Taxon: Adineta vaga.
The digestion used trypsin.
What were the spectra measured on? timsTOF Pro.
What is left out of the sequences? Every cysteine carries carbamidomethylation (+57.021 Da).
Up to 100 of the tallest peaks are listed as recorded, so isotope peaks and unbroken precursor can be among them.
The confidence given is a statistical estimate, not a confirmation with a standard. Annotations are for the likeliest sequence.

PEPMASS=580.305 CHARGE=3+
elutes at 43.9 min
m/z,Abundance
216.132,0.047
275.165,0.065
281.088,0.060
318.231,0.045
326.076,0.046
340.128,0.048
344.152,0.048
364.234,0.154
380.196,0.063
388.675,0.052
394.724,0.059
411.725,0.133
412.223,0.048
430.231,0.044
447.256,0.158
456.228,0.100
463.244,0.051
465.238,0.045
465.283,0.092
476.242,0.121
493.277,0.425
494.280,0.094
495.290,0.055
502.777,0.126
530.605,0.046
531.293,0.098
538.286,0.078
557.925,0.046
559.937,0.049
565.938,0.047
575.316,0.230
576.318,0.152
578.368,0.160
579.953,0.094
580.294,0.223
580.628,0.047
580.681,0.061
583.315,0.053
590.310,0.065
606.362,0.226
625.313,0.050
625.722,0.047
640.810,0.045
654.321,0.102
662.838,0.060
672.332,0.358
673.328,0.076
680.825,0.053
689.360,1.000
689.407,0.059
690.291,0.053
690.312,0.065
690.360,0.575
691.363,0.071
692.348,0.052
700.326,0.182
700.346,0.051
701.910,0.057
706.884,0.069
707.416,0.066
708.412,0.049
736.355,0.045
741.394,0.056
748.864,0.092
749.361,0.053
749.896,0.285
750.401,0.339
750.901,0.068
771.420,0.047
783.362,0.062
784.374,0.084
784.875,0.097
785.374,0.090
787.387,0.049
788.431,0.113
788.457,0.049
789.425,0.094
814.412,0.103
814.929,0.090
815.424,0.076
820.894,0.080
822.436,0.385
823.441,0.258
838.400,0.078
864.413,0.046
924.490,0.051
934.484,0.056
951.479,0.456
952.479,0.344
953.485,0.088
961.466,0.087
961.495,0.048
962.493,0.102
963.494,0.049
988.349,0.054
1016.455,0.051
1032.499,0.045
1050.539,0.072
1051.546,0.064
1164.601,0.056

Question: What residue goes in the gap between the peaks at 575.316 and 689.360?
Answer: Here the gap is 114.044, a match for asparagine (N) with its residue mass of 114.043.

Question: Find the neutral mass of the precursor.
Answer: In daltons, 1737.893, from (m/z − 1.00728) × 3.

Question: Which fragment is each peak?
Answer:
- y2-H2O, 216.132
- b3, 364.234
- internal-LHE, 380.196
- b7 2+, 411.725
- b7 2+ M+1, 412.223
- y4-NH3, 430.231
- y4, 447.256
- a4, 465.283
- b8 2+, 476.242
- b4, 493.277
- b4 M+1, 494.280
- y5, 575.316
- y5 M+1, 576.318
- a5, 578.368
- b5, 606.362
- y6-NH3, 672.332
- y6, 689.360
- b6-H2O, 689.407
- b6, 707.416
- y7, 788.431
- b7, 822.436
- b7 M+1, 823.441
- b8, 951.479
- b8 M+1, 952.479
- b8 M+2, 953.485
- y9, 1032.499
- b9, 1050.539
- b9 M+1, 1051.546
- b10, 1164.601

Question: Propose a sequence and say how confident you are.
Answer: LLHELTDEVNQNVSK (secure, 99%)

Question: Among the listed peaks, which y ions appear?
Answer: y4, y5, y6, y7 and y9.

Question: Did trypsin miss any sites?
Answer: None were missed.

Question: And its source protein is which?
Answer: Phosphodiesterase (EDS130_LOCUS30394, A0A815DQU0, Adineta ricciae), residues 112 to 126; it is shared, with other genes numbering 2.

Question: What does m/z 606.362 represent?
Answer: Ion b5 is the peak at m/z 606.362: the first 5 residues (LLHEL), charge 1+.